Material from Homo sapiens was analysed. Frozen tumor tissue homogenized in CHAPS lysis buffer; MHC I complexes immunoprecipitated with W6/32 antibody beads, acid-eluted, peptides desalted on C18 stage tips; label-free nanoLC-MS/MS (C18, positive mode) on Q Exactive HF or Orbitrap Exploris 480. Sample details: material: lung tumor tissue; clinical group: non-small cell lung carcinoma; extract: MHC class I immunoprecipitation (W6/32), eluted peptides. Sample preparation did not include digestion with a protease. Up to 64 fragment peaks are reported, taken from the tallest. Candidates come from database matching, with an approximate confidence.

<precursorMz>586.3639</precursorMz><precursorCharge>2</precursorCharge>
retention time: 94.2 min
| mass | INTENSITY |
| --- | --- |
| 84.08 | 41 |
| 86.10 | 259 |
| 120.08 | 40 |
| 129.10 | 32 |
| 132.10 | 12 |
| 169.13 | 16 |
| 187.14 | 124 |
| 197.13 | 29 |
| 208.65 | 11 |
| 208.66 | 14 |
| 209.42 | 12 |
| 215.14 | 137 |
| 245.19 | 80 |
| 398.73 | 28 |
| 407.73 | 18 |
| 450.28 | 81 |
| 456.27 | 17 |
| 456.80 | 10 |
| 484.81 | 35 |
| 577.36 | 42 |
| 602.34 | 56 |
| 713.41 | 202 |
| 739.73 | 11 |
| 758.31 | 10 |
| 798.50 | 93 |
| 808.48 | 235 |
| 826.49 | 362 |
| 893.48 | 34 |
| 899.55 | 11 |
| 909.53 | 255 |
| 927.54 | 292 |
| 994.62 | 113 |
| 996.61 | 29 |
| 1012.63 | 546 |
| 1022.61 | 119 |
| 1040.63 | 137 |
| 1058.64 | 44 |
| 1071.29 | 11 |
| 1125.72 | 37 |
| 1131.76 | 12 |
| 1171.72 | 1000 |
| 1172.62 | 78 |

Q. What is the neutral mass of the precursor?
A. From (m/z − 1.00728) × 2 we get 1170.713 Da.

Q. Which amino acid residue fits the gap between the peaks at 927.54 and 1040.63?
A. The step is 113.09; leucine or isoleucine (L/I) has residue mass 113.08 and matches it.

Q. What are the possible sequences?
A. RLWEKLTLL - high

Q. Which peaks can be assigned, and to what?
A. 1171.72 (p) | 1012.63 (a8) | 826.49 (b6) | 927.54 (b7) | 86.10 (imm(L/I)) | 909.53 (b7-H2O) | 808.48 (b6-H2O) | 713.41 (b5) | 215.14 (int LT) | 1040.63 (b8) | 187.14 (int LT-CO) | 1022.61 (b8-H2O) | 798.50 (a6) | 245.19 (y2) | 577.36 (p-H2O^2) | 84.08 (imm(K-NH3)) | 197.13 (int LT-H2O) | 132.10 (y1) | 899.55 (a7)

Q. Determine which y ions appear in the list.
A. y1 and y2.

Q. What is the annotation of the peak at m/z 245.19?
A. The peak at m/z 245.19 comes from y2, that is, the last 2 residues (LL), charge 1+.

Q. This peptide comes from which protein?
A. Mitochondrial translation release factor in rescue (MTRFR, Q9H3J6), residues 24 to 32.

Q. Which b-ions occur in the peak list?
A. b5, b6, b7 and b8.